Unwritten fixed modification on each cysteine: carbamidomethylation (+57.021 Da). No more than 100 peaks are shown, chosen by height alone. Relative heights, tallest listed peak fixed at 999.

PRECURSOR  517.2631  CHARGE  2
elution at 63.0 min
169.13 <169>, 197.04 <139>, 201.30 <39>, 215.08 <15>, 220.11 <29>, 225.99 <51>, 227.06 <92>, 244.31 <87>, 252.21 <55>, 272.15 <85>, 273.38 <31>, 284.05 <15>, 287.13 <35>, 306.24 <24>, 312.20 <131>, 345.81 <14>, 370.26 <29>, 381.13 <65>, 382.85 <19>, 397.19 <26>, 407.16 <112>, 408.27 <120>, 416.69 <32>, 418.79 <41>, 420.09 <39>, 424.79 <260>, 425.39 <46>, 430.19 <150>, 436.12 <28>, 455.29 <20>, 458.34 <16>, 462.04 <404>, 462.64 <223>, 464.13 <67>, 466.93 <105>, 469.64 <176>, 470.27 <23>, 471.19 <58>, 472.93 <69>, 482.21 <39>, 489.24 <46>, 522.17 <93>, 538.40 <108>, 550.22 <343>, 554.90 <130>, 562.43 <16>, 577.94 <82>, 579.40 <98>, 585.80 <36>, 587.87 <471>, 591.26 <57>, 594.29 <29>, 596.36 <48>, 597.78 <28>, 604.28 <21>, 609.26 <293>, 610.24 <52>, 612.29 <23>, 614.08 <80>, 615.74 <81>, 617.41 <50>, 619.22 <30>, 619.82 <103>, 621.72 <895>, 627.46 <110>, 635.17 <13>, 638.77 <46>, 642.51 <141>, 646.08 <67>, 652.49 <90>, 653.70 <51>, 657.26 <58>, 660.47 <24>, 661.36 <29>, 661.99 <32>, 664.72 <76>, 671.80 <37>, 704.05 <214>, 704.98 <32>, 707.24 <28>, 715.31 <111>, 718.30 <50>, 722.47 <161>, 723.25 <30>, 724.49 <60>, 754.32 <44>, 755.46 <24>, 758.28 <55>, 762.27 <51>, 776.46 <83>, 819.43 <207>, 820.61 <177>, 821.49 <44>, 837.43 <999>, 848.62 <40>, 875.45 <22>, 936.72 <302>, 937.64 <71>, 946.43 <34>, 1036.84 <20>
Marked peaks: 169.13 a2; 197.04 b2; 244.31 y2; 312.20 b3; 407.16 y3; 425.39 b4; 522.17 y4; 591.26 y5-H2O; 609.26 y5; 610.24 y5 isotope; 627.46 b6; 722.47 y6; 819.43 y7-H2O; 837.43 y7; 936.72 y8; 937.64 y8 isotope
Best hit: PVDLSDYPK (prob. 0.99)
Modifications: none; Chemical formula: C47H72N10O16; Precursor error: -1.1 ppm; Intensity explained: 30%; Bond coverage: 7 of 8; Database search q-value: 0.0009; From protein: Apolipoprotein B-100 (APOB, P04114); Species: Homo sapiens; Measured neutral mass: 1032.512 Da; Specificity: one end was not made by the enzyme; Stretches of unproven order: P8-K9

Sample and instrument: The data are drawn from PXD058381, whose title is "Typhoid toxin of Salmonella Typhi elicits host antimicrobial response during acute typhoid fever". The biological source of the sample is Homo sapiens. Recorded for this sample: material: blood plasma, immunodepleted of 14 abundant proteins. Cleavage enzyme: trypsin. Instrument used: LTQ Orbitrap Elite. Fragmentation used: CID. Fragment m/z values are accurate only to about 0.5.